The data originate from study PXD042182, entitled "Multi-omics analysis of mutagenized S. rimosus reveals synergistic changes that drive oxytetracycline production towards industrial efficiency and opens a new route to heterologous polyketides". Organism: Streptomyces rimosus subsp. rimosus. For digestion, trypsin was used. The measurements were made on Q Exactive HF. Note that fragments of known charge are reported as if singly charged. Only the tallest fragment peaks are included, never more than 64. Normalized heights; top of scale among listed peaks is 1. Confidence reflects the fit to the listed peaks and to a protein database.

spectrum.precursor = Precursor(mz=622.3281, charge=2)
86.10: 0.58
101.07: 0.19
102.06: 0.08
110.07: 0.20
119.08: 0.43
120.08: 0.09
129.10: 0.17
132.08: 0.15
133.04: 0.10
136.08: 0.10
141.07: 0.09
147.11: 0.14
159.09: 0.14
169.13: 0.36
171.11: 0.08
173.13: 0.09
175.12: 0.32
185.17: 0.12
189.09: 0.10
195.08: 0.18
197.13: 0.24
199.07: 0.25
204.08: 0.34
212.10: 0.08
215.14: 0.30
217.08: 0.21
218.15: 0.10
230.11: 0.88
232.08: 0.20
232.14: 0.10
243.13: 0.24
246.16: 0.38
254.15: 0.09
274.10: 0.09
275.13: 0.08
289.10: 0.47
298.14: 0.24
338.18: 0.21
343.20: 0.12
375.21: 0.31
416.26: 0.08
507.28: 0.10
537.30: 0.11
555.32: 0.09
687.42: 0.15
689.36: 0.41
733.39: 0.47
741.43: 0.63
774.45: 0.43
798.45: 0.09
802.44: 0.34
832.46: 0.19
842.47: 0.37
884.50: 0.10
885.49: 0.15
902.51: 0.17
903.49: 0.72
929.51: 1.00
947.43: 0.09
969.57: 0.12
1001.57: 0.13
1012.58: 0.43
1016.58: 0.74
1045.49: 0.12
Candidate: C(cam)AGLTPEQLVR
Conf.: firm, 99%
Explained intensity: 24%; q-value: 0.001; Organism: Streptomyces rimosus; Neutral mass: 1242.642 Da; Order taken from the database: C1-A2, P6-V10
Marked peaks:
y6: 741.43
imm(L/I): 86.10
b3: 289.10
y9: 1012.58
y7: 842.47
a2: 204.08
y1: 175.12
b2: 232.08
imm(Q): 101.07
internal AGLT: 343.20
a1: 133.04
imm(E): 102.06